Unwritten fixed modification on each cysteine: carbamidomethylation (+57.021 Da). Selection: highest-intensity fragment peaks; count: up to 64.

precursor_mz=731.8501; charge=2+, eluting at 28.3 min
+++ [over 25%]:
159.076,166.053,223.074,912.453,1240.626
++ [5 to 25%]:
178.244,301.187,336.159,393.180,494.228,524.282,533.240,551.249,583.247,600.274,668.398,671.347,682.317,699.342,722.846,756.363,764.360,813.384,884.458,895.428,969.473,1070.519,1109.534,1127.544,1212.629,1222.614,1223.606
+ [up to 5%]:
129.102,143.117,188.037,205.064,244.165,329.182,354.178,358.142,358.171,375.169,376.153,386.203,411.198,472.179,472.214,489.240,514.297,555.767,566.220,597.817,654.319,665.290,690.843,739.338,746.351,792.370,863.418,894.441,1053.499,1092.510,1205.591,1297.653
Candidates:
* KNDNQVGGVGTGIGM[+15.9949] [almost certain]
Calculated monoisotopic mass: 1461.6882 Da; Intensity explained: 83%; Bond coverage: 12 of 14; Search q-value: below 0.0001; Measured neutral mass: 1461.686 Da
Interpreted peaks: y2 = 223.074 | y1 = 166.053 | y2-CH4SO = 159.076 | b13 = 1240.626 | b9 = 912.453 | b6 = 699.342 | b12 = 1127.544 | y6 = 551.249 | y4 = 393.180 | y3 = 336.159 | y6-H2O = 533.240 | b13-NH3 = 1223.606 | b6-NH3 = 682.317 | a13 = 1212.629 | b8 = 813.384 | b11 = 1070.519 | b9-NH3 = 895.428 | b5 = 600.274 | b7 = 756.363 | y9 = 764.360 | b13-H2O = 1222.614 | b10 = 969.473 | b5-NH3 = 583.247 | a9 = 884.458 | a6 = 671.347 | y5 = 494.228 | b12-H2O = 1109.534 | precursor-H2O^2 = 722.846 | y4-CH4SO = 329.182 | b7-NH3 = 739.338 | b14 = 1297.653 | y9-H2O = 746.351 | b11-NH3 = 1053.499 | y2-H2O = 205.064 | y4-H2O = 375.169 | internal NDNQ = 472.179 | b12-NH3^2 = 555.767 | b3 = 358.171 | b9-H2O = 894.441 | b4 = 472.214

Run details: Material from Prevotella intermedia ATCC 25611 = DSM 20706 was analysed. Recorded for this sample: strain: ATCC 25611. Proteins were cut into peptides with trypsin. Acquired on Orbitrap Fusion Lumos.